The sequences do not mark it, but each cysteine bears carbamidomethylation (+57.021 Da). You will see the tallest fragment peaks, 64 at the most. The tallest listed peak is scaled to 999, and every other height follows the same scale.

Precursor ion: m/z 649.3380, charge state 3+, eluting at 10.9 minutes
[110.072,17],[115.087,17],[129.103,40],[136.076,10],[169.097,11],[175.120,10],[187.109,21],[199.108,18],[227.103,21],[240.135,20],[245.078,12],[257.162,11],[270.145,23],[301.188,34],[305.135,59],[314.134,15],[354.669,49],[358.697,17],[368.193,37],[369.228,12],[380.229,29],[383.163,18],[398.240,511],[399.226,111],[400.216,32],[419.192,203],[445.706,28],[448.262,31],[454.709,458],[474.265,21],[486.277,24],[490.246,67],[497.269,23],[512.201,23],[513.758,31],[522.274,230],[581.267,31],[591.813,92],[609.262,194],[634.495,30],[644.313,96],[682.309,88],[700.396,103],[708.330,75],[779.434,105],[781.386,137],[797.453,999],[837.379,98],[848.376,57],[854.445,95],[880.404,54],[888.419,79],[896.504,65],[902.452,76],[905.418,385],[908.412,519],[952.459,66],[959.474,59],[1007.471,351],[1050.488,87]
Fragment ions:
* 301.188 = y3
* 398.240 = y4
* 700.396 = y7
* 797.453 = y8
* 399.226 = y8^2
* 896.504 = y9
* 902.452 = y18^2
* 240.135 = b3
* 1050.488 = b11
* 129.103 = y1-H2O
* 187.109 = y2-NH3
* 380.229 = y4-H2O
* 779.434 = y8-H2O
* 115.087 = a2
* 314.134 = int(PES)
* 400.216 = int(PSSK)
* 497.269 = int(PSSKP)
* 609.262 = int(PESSAH)
* 110.072 = imm H
Call: AAPESSAHVEAVPSSKPPGK
Match probability: 0.90
Elemental formula: C84H136N24O29; Calculated mass: 1944.9905 Da; Precursor error: +0.9 ppm; Matched intensity: 40%; Bond coverage: 7 of 19; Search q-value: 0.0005; Neutral mass: 1944.992 Da; Order not fixed by the main ion series: E4-A11, S14-K16, P18-K20

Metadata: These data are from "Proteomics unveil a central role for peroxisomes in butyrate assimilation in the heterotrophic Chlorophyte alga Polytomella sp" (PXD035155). Origin (species): Polytomella sp. SAG 198.80. The sample: strain: SAG 198.80; material: cells; medium: HAP medium with acetate (1 gC/L); time: exponential growth phase. The digest was prepared with trypsin. Instrument = Q Exactive HF.